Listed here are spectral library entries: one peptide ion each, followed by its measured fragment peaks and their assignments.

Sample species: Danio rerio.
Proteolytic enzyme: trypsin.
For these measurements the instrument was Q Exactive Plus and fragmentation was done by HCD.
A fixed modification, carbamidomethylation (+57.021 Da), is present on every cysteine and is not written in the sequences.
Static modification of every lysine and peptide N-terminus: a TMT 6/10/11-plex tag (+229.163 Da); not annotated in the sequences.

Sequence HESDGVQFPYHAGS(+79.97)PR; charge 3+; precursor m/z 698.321
{101.071, 21} (imm. Q)
{110.071, 37} (imm. H)
{120.081, 29} (imm. F)
{175.119, 24} (y1+)
{230.170, 12} (cleaved tag)
{272.171, 100} (y2+)
{303.658, 11} (y6-H3PO4++)
{335.146, 8}
{352.647, 8} (y6++)
{367.229, 8} (b1+)
{378.123, 9}
{378.179, 34} (b5++)
{398.214, 10} (y4-H3PO4+)
{413.715, 23}
{427.714, 14} (b6++)
{433.716, 15} (y8-H3PO4++)
{436.227, 11}
{469.251, 20} (y5-H3PO4+)
{491.742, 33} (b7++)
{496.271, 9} (b2+)
{554.303, 7}
{557.304, 8}
{565.278, 8} (b8++)
{595.261, 8}
{606.310, 15} (y6-H3PO4+)
{665.313, 10}
{665.654, 23} (precursor-H3PO4+++)
{735.380, 8}
{735.881, 9}
{755.350, 33} (b5+)
{769.373, 9} (y7-H3PO4+)
{826.423, 14} (a6+)
{854.419, 43} (b6+)
{862.403, 24} (b14-H3PO4++)
{866.425, 50} (y8-H3PO4+)
{884.436, 8}
{964.401, 12} (y8+)
{982.478, 33} (b7+)
{1013.494, 10} (y9-H3PO4+)
{1129.547, 18} (b8+)
Confidence: 0.99

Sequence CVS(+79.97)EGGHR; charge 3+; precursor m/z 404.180
{110.071, 25} (imm. H)
{112.087, 15} (imm. R-NH3)
{140.143, 18}
{175.118, 64} (y1+)
{185.103, 13} (y3++)
{187.107, 8}
{213.613, 21} (y4++)
{217.118, 14}
{230.169, 16} (cleaved tag)
{231.140, 13}
{251.152, 12}
{265.651, 10}
{285.663, 11}
{321.498, 29}
{325.500, 10}
{326.162, 17}
{330.172, 80}
{331.502, 24}
{332.166, 18}
{341.840, 11}
{350.882, 9}
{356.735, 9}
{356.886, 100}
{362.204, 10} (a1+)
{362.890, 12}
{365.218, 23}
{365.516, 17}
{369.198, 13} (y3+)
{370.893, 39}
{371.220, 14}
{371.519, 38} (precursor-H3PO4+++)
{377.225, 20}
{389.543, 11}
{390.199, 55} (b1+)
{405.889, 16}
{426.219, 61} (y4+)
{489.267, 13} (b2+)
{537.251, 9} (y5-H2O+)
{558.288, 10} (b3-H3PO4+)
{594.354, 9}
Confidence: 0.99

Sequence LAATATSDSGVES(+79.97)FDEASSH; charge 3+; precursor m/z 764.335
{102.055, 19} (imm. E)
{110.071, 42} (imm. H)
{120.081, 18} (imm. F)
{156.076, 87} (y1+)
{175.118, 28}
{230.169, 55} (cleaved tag)
{243.108, 50} (y2+)
{320.204, 20}
{330.140, 49} (y3+)
{343.253, 18} (b1+)
{370.727, 24}
{376.275, 41}
{379.732, 32}
{401.176, 43} (y4+)
{414.244, 38}
{414.289, 26} (b2+)
{443.155, 18}
{473.326, 29}
{485.327, 40} (b3+)
{530.218, 25} (y5+)
{568.364, 24} (b4-H2O+)
{586.374, 75} (b4+)
{590.348, 20}
{639.400, 21} (b5-H2O+)
{645.245, 31} (y6+)
{657.411, 100} (b5+)
{714.910, 31}
{715.882, 61}
{716.385, 72}
{724.890, 24}
{725.392, 30}
{732.734, 86}
{758.458, 54} (b6+)
{861.334, 31} (y8-H3PO4+)
{960.516, 41} (b8+)
{972.364, 37}
{990.376, 47} (y9-H3PO4+)
{1047.543, 18} (b9+)
{1086.561, 19} (b10-H2O+)
{1104.569, 56} (b10+)
Confidence: 0.99